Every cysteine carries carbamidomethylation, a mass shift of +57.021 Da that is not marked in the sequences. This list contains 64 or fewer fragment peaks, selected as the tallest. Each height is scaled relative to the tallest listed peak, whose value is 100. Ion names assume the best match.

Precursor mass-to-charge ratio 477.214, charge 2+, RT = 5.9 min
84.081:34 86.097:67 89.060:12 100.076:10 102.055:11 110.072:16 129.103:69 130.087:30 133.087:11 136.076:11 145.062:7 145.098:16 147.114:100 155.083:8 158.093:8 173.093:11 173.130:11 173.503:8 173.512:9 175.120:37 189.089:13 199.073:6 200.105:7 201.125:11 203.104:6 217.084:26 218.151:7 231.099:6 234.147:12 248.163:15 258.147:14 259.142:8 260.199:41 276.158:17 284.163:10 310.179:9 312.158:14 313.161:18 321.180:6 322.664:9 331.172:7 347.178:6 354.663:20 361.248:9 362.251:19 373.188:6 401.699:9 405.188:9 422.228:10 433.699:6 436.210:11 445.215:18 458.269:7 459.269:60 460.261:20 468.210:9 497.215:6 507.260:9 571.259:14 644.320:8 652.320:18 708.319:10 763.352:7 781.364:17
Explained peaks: Imm-K-NH3 84.08, Imm-H 110.07, y1-H2O 129.10, y1-NH3 130.09, Imm-Y 136.08, b2 145.06, y1 147.11, y2 310.18, y5-CH4SO++ 322.66, y5++ 354.66, y6-CH4SO++ 373.19, y7-CH4SO++ 401.70, y6++ 405.19, y7++ 433.70, precursor-CH4SO++ 445.22, precursor-H2O++ 468.21, b5 497.22, y4-CH4SO 507.26, y4 571.26, y5-CH4SO 644.32, y5 708.32
Peptide call: SGTHNM[+15.9949]YK [99%]
Share of listed intensity explained: 39%; Bonds covered: 7 of 7; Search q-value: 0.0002; Protein's organism: Saccharomyces cerevisiae; Neutral mass: 952.413 Da; Residues whose order the peaks leave open: none

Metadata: Species of origin: Saccharomyces cerevisiae. Conditions of this sample: method: nano C18 LC, Orbitrap Fusion DDA, label-free. Proteolytic enzyme: trypsin. MS/MS fragmentation: HCD.